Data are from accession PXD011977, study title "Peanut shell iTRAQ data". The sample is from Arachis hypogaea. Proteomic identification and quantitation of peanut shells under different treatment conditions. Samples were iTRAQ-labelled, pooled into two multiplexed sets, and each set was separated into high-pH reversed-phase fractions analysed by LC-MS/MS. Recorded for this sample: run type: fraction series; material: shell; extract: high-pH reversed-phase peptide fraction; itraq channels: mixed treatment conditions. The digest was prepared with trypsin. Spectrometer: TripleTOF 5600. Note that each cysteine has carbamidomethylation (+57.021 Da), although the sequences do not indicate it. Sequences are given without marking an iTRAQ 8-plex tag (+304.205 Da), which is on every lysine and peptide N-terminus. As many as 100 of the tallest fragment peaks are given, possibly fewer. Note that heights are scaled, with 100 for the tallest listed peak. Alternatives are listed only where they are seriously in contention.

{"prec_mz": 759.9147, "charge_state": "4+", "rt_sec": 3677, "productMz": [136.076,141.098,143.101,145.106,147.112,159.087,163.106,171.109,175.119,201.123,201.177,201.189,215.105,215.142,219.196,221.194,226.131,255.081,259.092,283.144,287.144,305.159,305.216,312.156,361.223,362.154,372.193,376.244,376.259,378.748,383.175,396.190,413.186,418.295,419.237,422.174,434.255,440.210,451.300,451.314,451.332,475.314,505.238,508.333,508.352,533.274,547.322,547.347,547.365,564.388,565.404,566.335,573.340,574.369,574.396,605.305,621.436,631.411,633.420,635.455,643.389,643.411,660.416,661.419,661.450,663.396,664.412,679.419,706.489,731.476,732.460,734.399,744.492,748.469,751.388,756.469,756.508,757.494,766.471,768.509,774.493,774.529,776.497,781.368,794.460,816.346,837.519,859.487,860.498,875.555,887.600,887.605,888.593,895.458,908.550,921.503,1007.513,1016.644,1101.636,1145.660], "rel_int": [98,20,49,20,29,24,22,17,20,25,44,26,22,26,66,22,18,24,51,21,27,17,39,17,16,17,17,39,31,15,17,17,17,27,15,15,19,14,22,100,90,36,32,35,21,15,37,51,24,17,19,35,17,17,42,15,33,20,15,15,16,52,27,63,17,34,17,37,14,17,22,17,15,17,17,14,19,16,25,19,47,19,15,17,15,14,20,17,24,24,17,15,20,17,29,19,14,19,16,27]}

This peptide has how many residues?
23 residues.

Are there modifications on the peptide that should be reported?
Nope.

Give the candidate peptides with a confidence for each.
AVVSIIEEYFSTGDVDVAASDLK
Est. probability: 99%

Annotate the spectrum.
451.314 y1, 679.419 y3, 766.471 y4, 908.550 y6, 376.244 b1, 475.314 b2, 574.396 b3, 661.419 b4, 774.493 b5, 887.600 b6, 1016.644 b7, 1145.660 b8, 643.411 b4-18, 633.420 a4, 136.076 imm. Y

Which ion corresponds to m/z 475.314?
What appears at m/z 475.314 is b2, namely the first 2 residues (AV), charge 1+.

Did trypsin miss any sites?
None present.

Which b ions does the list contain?
b1, b2, b3, b4, b5, b6, b7 and b8.

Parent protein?
MI domain-containing protein (Ahy_B01g054119, A0A445ATC1), residues 128 to 150; number of other genes with the same peptide: 1.